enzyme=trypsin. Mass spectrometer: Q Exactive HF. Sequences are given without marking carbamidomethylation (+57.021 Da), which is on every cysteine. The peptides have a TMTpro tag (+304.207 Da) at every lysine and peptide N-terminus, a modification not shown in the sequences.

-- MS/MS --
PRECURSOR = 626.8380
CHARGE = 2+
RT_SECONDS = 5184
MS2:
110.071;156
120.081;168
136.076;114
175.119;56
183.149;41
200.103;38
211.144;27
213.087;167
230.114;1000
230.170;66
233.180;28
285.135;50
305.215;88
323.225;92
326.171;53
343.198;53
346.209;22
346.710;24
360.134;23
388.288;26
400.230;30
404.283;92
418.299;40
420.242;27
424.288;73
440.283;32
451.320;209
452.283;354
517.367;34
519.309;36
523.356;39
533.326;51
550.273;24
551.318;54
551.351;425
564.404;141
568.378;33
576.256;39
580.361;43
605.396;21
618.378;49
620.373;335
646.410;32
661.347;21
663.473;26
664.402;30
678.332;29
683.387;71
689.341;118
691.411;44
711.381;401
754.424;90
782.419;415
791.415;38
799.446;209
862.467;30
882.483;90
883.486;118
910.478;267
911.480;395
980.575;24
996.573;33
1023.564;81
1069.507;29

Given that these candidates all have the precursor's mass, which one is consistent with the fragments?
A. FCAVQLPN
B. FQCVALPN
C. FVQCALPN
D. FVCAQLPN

Option: D; peptide: FVCAQLPN.

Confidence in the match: 98%
Peak identities: 120.081 F immonium, 183.149 LP-CO internal, 200.103 AQ internal, 211.144 LP internal, 213.087 y2-NH3, 230.114 y2, 305.215 cleaved tag, 326.171 y3-NH3, 343.198 y3, 360.134 CAQ internal, 424.288 a1, 452.283 b1, 523.356 a2, 551.351 b2, 683.387 a3, 711.381 b3, 754.424 a4, 782.419 b4, 882.483 a5, 910.478 b5, 1023.564 b6